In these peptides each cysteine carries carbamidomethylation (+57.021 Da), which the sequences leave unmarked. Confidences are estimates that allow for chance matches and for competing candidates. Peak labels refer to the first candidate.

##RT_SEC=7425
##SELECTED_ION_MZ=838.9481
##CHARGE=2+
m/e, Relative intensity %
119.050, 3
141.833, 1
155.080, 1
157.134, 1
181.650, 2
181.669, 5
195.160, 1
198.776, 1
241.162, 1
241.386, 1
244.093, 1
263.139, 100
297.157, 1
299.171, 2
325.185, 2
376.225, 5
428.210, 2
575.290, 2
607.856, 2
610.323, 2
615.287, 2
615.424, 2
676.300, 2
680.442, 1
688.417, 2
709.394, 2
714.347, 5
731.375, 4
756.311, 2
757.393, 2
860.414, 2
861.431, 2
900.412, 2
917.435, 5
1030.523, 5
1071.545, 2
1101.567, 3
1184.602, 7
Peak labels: y2 at 263.139 | y3 at 376.225 | b3 at 299.171 | b4 at 428.210 | b5 at 575.290 | b7 at 731.375 | b8 at 860.414 | b9 at 917.435 | b10 at 1030.523 | b11 at 1101.567 | b6-NH3 at 615.287 | b7-NH3 at 714.347 | b9-NH3 at 900.412 | b12-H2O at 1184.602 | a2 at 157.134 | internal NE at 244.093
Assignment: ALNEFGVEGLATVIPF
Estimated probability: 0.99
Modified residues: none | Formula: C79H121N17O23 | Mass error: -0.3 ppm | Explained intensity: 79% | Cleavages seen: 10 of 15 | Protein: Biotin-dependent acyl-coenzyme A carboxylase alpha3 subunit (accA3, P96890) | Protein's organism: Mycobacterium tuberculosis | Observed mass: 1675.882 Da | Residues whose order the peaks leave open: A1-N3, G6-V7, T12-V13, P15-F16

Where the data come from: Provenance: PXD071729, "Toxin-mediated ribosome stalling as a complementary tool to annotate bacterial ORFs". The sample is from Mycobacterium tuberculosis H37Rv. Protease: trypsin. The instrument used was Orbitrap Eclipse.